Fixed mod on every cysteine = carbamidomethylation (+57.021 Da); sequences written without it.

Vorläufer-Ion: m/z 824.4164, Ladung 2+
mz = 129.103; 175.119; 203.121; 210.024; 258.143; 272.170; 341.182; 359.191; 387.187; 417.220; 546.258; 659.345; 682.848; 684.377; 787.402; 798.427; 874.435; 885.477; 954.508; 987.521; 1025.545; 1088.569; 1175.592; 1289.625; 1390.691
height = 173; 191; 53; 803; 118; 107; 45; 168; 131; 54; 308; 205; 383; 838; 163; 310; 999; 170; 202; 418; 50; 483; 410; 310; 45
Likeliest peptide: SGLTNSTISQIEQNR
Confidence: high, 99%
Close rivals: none
Molecular formula: C66H114N22O27 | Error: -2.5 ppm | Intensity explained: 55% | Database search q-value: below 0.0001 | Protein: XRE family transcriptional regulator (PP_2884, Q88IW5) | Taxon: Pseudomonas putida
Identified fragments: y1 175.119; y3 417.220; y4 546.258; y5 659.345; y6 787.402; y7 874.435; y8 987.521; y9 1088.569; y10 1175.592; y11 1289.625; y12 1390.691; b3 258.143; b4 359.191; b4-H2O 341.182
Probable second peptide in the scan: VMEDM[Oxidation]AGVNPPAFPR [z=2] - y2 272.170; y6 684.377; y7 798.427; y9 954.508; y10 1025.545

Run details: The sample derives from Pseudomonas putida KT2440. The sample: strain: PaW85 (KT2440 isogenic); material: whole cells; genotype: wild type; medium: M9 glucose + casamino acids; time: mid-log phase. Peptides were produced with trypsin as the protease. The instrument was LTQ Orbitrap XL.